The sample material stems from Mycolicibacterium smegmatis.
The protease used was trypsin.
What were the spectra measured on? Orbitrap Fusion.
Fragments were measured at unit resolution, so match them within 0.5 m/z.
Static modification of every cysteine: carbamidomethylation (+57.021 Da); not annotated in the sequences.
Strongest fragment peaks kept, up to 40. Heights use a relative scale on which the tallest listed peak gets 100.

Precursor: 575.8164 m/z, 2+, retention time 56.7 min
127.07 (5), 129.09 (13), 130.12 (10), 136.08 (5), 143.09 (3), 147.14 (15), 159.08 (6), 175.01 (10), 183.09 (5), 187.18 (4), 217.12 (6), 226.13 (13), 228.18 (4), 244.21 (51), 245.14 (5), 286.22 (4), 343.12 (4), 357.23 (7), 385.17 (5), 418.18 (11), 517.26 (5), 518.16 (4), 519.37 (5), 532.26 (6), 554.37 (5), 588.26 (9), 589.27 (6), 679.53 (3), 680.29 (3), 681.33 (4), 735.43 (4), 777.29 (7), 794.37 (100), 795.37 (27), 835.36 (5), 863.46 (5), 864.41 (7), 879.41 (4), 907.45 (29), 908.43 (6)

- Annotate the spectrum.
  y1 +K (147.14), y2 +P (244.21), b3 +RVE (385.17), b4 +F (532.26), b6 +FD (794.37), b7 +L (907.45), y2-H2O (226.13), b6-NH3 (777.29), a2 (228.18), a7 (879.41), a1 or y1-H2O (129.09), b6 M+1 (795.37), b7 M+1 (908.43)

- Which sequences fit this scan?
  RVEFFDLPK
Probability: 0.99

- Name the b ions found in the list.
  b3, b4, b6 and b7.